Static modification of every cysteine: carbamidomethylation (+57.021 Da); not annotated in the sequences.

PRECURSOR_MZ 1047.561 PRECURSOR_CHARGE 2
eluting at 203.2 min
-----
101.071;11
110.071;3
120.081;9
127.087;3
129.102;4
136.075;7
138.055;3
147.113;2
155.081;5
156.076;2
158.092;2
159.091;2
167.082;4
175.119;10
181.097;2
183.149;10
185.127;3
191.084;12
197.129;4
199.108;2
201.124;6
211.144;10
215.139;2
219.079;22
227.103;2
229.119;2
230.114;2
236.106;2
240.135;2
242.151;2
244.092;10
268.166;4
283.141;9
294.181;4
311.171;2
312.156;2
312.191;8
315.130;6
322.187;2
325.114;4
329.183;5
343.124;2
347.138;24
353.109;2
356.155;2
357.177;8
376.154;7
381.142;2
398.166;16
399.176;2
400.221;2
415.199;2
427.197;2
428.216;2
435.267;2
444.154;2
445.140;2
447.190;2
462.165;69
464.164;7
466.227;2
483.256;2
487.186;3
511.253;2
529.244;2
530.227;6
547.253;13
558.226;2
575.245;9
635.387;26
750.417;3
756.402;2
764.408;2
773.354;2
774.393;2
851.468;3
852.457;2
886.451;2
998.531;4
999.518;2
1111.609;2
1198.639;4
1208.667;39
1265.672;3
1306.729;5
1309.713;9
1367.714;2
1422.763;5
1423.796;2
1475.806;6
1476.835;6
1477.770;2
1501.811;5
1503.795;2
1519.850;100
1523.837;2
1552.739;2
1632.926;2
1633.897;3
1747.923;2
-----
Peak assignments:
101.071: Q immonium
120.081: F immonium
155.081: b2-64
158.092: y1-17
175.119: y1
181.097: int(TP-18)
183.149: int(IP-28)
191.084: a2
197.129: int(LT-18)
199.108: int(TP)
201.124: int(TV)
211.144: int(IP)
215.139: int(LT)
219.079: b2
229.119: int(DI)
244.092: int(QD)
283.141: b3-64
294.181: int(PLT-18)
312.191: int(PLT)
315.130: int(AQD)
322.187: y2
347.138: b3
357.177: int(QDI)
398.166: b4-64
428.216: int(AQDI)
435.267: y3
444.154: b4-18
445.140: b4-17
462.165: b4
511.253: b5-64
547.253: a5
558.226: b5-17
575.245: b5
635.387: y5
750.417: y6
851.468: y7
998.531: y8
1111.609: y9
1208.667: y10
1309.713: y11
1519.850: y13
1632.926: y14
Possible peptides:
  M(+15.99)AQDIPLTPIFTDTVIFR, probability 99%
Modified residues: oxidation on M1 | Molecular formula: C96H152N22O28S | Calculated mass: 2093.0867 Da | Matched intensity: 74% | Backbone bonds with an ion: 14 of 17 | Source protein: Protein-arginine deiminase type-2 (PADI2, Q9Y2J8) | Protein's organism: Homo sapiens | Neutral mass: 2093.107 Da | Order not fixed by the main ion series: M1-A2, P6-L7, T14-V15

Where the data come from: The sample material stems from Homo sapiens. Conditions of this sample: material: breast tumour tissue (FFPE) spiked with super-SILAC mix. Fragmented by HCD.